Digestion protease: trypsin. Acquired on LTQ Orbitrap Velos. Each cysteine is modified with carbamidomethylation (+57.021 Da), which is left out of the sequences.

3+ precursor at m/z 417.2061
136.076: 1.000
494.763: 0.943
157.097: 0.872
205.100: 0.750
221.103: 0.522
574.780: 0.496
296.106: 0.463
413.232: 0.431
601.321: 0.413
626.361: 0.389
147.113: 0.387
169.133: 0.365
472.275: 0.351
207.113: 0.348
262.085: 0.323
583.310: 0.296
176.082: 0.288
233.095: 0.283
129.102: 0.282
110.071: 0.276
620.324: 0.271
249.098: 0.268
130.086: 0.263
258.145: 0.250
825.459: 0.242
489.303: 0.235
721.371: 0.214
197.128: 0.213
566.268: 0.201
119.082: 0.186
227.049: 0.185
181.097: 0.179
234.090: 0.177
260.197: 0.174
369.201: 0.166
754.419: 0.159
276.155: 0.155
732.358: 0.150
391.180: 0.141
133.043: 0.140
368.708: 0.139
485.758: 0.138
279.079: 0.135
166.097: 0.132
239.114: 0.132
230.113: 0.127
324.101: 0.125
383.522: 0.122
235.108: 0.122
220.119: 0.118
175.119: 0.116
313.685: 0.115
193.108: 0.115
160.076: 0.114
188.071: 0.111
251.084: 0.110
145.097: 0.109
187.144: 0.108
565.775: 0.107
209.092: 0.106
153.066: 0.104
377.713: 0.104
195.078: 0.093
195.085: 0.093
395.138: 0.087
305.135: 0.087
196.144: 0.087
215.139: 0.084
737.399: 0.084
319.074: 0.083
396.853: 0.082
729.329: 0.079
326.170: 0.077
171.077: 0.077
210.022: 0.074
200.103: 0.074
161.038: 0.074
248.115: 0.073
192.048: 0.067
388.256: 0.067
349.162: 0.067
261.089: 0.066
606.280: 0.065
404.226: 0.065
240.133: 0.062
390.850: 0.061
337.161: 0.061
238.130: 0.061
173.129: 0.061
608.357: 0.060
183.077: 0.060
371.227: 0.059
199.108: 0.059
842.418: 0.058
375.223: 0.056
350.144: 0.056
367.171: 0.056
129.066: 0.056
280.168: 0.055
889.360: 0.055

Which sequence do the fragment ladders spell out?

The precursor at m/z 417.2061 with charge 3+ has a neutral mass of 1248.596 Da.

y series | from C-terminus | start H2O + H+ (19.018):
y1 147.113: +128.095 = K
y2 260.197: +113.084 = L/I
y3 388.256: +128.059 = Q
y4 489.303: +101.047 = T
y5 626.361: +137.058 = H
y6 754.419: +128.058 = Q
y7 825.459: +71.040 = A
Intact peptide (MH+) less the final y ion: 424.14 = a stretch that the mass alone does not identify

What the steps support is [424.14 Da]AQHTQLK; they leave the rest open. L stands for leucine or isoleucine, which have the same mass.

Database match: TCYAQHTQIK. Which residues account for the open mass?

Gap 424.14 -> TC[Carbamidomethyl]Y (424.142)
Its calculated mass is 1248.592 Da, and the precursor gives 1248.596.

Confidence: secure
Peaks accounted for: Imm-H (110.071) | y1-H2O (129.102) | y1-NH3 (130.086) | Imm-C(cam) (133.043) | Imm-Y (136.076) | y1 (147.113) | a2 (234.090) | y2 (260.197) | b2 (262.085) | y5^2 (313.685) | int AQH (337.161) | int QHT-H2O (349.162) | int QHT (367.171) | y6-H2O^2 (368.708) | y6-NH3^2 (369.201) | y3-NH3 (371.227) | y6^2 (377.713) | y9^3 (383.522) | y3 (388.256) | int CYA (395.138) | y7-H2O^2 (404.226) | y7^2 (413.232) | y4-NH3 (472.275) | y8-H2O^2 (485.758) | y4 (489.303) | y8^2 (494.763) | y9-H2O^2 (565.775) | y9-NH3^2 (566.268) | y9^2 (574.780) | y5-H2O (608.357) | y5 (626.361) | y6-NH3 (737.399) | y6 (754.419) | y7 (825.459)